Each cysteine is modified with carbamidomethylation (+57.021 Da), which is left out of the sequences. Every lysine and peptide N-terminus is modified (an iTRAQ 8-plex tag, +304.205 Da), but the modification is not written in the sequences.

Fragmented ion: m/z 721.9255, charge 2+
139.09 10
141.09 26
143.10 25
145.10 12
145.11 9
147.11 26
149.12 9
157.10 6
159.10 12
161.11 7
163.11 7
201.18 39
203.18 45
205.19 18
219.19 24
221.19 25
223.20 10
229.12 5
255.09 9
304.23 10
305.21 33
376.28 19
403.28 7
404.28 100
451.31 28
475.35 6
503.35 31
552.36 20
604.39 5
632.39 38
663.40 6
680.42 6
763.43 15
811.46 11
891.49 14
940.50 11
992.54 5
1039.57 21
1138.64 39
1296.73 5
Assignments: 451.31 (y1 +K), 552.36 (y2 +T), 680.42 (y3 +Q), 811.46 (y4 +M), 1039.57 (y6 +PM), 404.28 (b1 +V), 763.43 (b4 +PMM), 891.49 (b5 +Q), 992.54 (b6 +T), 663.40 (y3-NH3), 376.28 (a1)
Possible sequences:
- VPMMQTK	0.65
- MIDVQTK	0.25
Neutral mass: 1441.836 Da

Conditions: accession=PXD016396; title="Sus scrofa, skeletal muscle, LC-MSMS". Species: Sus scrofa domesticus. Peptides were produced with trypsin as the protease. Note that the data were acquired on Orbitrap Fusion with HCD fragmentation.